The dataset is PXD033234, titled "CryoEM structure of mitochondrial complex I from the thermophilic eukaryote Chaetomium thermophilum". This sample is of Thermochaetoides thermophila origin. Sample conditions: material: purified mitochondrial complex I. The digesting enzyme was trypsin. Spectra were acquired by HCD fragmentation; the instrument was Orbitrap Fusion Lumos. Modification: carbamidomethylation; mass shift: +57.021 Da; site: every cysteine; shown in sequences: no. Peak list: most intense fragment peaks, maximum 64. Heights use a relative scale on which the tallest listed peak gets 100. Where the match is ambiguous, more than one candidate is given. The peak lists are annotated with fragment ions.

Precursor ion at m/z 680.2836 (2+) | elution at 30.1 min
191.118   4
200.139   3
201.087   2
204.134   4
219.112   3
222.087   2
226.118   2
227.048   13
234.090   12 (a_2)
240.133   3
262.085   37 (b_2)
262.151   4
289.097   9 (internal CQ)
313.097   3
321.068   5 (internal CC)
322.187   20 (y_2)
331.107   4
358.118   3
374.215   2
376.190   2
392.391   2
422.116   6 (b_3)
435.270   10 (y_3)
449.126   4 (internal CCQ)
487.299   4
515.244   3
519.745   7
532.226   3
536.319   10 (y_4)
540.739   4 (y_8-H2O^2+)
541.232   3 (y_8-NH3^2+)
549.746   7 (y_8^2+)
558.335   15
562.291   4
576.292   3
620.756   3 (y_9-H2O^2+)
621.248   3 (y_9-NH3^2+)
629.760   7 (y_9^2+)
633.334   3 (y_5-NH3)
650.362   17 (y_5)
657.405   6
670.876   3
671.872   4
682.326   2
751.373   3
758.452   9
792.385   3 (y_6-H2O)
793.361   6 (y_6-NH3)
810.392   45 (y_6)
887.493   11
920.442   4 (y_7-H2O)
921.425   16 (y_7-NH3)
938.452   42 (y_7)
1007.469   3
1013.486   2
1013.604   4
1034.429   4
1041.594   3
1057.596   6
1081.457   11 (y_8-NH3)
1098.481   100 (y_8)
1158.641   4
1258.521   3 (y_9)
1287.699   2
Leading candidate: TCCQCNTLFR
How sure: 99%
PTMs: only the fixed ones | Chemical formula: C53H86N18O18S3 | Mass error: -0.2 ppm | Share of listed intensity explained: 71% | Bonds covered: 8 of 9 | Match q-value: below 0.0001 | Source protein: Uncharacterized protein (CTHT_0034390, G0S669) | Protein positions: 207-216 | Organism: Chaetomium thermophilum | Order taken from the database: F9-R10
Probably co-isolated: AADKEVHETGIETVAIQAR (3+, m/z 680.02): y_3 374.215, y_4 487.299, b_5 515.244, y_5 558.335, y_6 657.405, b_7 751.373, y_7 758.452, y_8 887.493, y_10 1057.596, y_11 1158.641